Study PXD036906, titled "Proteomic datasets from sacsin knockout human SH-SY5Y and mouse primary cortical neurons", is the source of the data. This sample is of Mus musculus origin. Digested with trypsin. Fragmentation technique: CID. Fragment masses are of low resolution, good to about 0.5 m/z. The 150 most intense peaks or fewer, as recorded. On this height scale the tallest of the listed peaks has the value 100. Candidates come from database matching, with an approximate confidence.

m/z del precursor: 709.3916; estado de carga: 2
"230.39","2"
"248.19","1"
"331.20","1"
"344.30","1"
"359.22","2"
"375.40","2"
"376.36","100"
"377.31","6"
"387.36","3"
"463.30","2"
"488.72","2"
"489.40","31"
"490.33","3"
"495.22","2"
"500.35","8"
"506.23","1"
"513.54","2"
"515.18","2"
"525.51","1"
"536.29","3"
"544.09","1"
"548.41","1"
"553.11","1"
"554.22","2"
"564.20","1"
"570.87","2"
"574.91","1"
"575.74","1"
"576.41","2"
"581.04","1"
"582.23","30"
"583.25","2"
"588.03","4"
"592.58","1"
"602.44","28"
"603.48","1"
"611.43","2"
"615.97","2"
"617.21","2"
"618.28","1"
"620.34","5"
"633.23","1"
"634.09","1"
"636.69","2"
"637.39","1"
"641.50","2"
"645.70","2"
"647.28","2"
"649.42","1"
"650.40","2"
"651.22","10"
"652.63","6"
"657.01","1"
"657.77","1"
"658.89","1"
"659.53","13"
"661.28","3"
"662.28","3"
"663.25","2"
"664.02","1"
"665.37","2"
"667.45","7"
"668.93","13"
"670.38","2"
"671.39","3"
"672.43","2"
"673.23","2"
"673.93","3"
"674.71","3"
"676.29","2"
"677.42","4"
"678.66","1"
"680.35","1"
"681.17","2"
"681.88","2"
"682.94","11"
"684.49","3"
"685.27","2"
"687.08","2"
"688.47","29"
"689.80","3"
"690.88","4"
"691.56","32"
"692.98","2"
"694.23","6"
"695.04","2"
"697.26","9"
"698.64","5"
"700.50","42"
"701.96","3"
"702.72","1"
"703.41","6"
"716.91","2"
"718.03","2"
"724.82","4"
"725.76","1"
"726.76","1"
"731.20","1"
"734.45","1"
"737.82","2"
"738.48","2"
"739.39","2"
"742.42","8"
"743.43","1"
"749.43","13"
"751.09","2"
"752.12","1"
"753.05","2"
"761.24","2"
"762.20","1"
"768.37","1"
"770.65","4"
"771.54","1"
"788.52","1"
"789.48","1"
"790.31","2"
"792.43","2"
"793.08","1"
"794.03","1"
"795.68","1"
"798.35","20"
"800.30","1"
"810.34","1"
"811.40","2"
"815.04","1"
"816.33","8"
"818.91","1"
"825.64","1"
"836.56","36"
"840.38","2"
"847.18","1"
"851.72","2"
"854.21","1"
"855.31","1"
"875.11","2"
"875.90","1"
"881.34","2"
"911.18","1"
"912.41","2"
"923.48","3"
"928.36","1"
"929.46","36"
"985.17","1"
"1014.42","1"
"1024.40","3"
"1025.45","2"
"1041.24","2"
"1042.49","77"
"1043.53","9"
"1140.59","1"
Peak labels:
376.36 → y1 +K(tmt)
489.40 → y2 +I
602.44 → y3 +L
749.43 → y4 +F
375.40 → y4++
836.56 → y5 +S
923.48 → y6 +S
495.22 → b2 +(tmt)-NC(triox)
582.23 → b3 +S
816.33 → b5 +SF
929.46 → b6 +L
1042.49 → b7 +I
651.22 → b4-H2O
798.35 → b5-H2O
912.41 → b6-NH3
1024.40 → b7-H2O
554.22 → a3
700.50 → precursor-H2O++
377.31 → y1 isotope
490.33 → y2 isotope
583.25 → b3 isotope
603.48 → y3 isotope
1043.53 → b7 isotope
Interpretation: (tmt)-NC(triox)SSFLIK(tmt) - very likely
Modifications: a TMT 6/10/11-plex tag on the N-terminus, trioxidation on C2 and a TMT 6/10/11-plex tag on K8; Precursor error: -0.1 ppm; Share of listed intensity explained: 57%; Bond coverage: 6 of 7; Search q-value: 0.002; Species: Mus musculus; Precursor neutral mass: 1416.769 Da; Stretches of unproven order: N1-C2